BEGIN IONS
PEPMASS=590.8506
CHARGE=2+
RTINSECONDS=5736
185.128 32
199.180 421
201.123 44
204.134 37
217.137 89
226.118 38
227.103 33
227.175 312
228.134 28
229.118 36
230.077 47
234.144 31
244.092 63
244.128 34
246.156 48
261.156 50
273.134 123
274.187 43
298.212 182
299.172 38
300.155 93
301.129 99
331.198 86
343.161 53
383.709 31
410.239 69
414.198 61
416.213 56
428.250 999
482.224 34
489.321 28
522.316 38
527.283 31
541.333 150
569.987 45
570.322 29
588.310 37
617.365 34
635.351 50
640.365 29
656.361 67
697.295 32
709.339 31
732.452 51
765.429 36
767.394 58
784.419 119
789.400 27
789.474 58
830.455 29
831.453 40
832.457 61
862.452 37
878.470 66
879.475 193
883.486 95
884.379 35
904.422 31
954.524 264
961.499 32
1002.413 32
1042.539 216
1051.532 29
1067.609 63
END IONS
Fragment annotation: 234.144 (y2+), 331.198 (y3+), 428.250 (y4+), 541.333 (y5+), 656.361 (y6+), 784.419 (y7+), 883.486 (y8+), 954.524 (y9+), 1067.609 (y10+), 227.175 (b2+), 298.212 (b3+), 640.365 (b6+), 410.239 (y4-H2O+), 767.394 (y7-NH3+), 383.709 (y7-H2O++), 199.180 (a2+), 185.128 (internal LA), 201.123 (internal DI-CO), 228.134 (internal VQ), 229.118 (internal DI), 244.092 (internal QD), 299.172 (internal AVQ), 343.161 (internal VQD), 414.198 (internal AVQD)
Call: ILAVQDIPPSK
Confidence in the match: 0.99
Modifications: none
Molecular formula: C54H93N13O16
Theoretical neutral mass: 1179.6863 Da
Precursor mass error: +0.3 ppm
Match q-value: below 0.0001
Source protein: Uncharacterized protein (CT2245, Q8KAB8)
Position in protein: 70-80
Organism: Chlorobaculum tepidum
Measured neutral mass: 1179.687 Da

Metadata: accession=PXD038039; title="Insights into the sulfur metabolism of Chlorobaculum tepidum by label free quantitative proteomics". Sample organism: Chlorobaculum tepidum TLS. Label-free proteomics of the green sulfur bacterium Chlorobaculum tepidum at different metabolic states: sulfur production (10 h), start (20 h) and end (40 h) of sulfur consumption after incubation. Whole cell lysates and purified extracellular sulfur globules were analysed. Experimental condition: material: whole cell lysate; time: 20 hours post incubation. The digesting enzyme was trypsin. Note that fragmentation was by HCD.